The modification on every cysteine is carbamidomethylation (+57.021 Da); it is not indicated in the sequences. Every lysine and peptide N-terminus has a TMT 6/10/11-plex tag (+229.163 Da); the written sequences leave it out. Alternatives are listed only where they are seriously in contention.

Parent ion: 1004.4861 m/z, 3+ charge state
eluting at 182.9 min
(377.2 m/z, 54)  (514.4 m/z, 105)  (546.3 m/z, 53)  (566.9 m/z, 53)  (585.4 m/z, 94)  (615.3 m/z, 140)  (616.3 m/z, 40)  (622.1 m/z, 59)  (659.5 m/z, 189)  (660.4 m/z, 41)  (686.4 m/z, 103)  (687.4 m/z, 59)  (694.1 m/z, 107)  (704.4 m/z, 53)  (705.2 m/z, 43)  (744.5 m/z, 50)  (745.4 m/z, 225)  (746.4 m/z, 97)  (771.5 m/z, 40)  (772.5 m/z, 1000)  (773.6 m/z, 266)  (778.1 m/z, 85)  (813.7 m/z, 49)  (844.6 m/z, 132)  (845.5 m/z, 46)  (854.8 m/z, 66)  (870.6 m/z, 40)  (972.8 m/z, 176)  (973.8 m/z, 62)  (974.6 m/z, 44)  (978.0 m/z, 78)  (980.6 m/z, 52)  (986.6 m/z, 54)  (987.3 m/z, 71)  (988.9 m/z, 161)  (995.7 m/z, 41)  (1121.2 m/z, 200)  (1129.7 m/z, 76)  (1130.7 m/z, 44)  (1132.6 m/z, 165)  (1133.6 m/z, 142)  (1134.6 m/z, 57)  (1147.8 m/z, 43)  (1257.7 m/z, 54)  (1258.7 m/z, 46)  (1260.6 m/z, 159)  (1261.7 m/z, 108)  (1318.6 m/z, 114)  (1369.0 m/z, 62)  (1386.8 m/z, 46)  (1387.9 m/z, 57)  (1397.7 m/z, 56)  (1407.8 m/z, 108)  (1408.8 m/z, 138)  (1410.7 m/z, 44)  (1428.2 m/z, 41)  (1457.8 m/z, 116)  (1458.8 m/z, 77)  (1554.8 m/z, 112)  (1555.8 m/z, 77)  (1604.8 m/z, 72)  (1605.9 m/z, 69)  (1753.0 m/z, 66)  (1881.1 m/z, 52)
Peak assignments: {"y3": 377.2, "y4": 514.4, "b3": 546.3, "y9++": 566.9, "y5": 585.4, "b4": 659.5, "b4 isotope": 660.4, "b10++": 694.1, "y11++": 704.4, "y6": 745.4, "y6 isotope": 746.4, "b5": 772.5, "b5 isotope": 773.6, "y12++": 778.1, "y13++": 813.7, "y7": 844.6, "y7 isotope": 845.5, "b7-H2O": 980.6, "b8": 1129.7, "b8 isotope": 1130.7, "y9": 1132.6, "y9 isotope": 1133.6, "b9": 1257.7, "b9 isotope": 1258.7, "y10": 1260.6, "y10 isotope": 1261.7, "b20++": 1318.6, "b10": 1386.8, "y11": 1407.8, "b11": 1457.8, "b11 isotope": 1458.8, "y12": 1554.8, "y12 isotope": 1555.8, "b12": 1604.8, "b12 isotope": 1605.9}
Ranking:
1. TSQLIPEMQEAFFQCQVCAHTTR (0.99)
Precursor mass error: +2.1 ppm; From protein: DNA replication licensing factor MCM4 (MCM4, P33991); Residues: 292-314; Taxon: Homo sapiens; Measured neutral mass: 3010.436 Da; Order taken from the database: T1-Q3, P6-M8, C15-Q16, T21-R23

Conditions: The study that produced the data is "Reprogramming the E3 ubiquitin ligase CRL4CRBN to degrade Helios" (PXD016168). The sample material stems from Homo sapiens. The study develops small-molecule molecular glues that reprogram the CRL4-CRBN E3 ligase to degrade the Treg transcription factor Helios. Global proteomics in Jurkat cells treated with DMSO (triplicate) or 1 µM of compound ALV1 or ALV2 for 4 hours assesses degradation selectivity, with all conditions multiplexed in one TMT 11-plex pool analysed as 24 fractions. Sample details: run type: fraction series; strain: Jurkat; material: cells; health: T-cell acute lymphoblastic leukemia cell line; time: 4 hours; tmt channels: vehicle (DMSO) x3, ALV1 1 µM, ALV2 1 µM; fraction: 20. The proteins underwent trypsin digestion. Instrument: Orbitrap Fusion Lumos (fragmentation by CID). Fragments were measured at unit resolution, so match them within 0.5 m/z.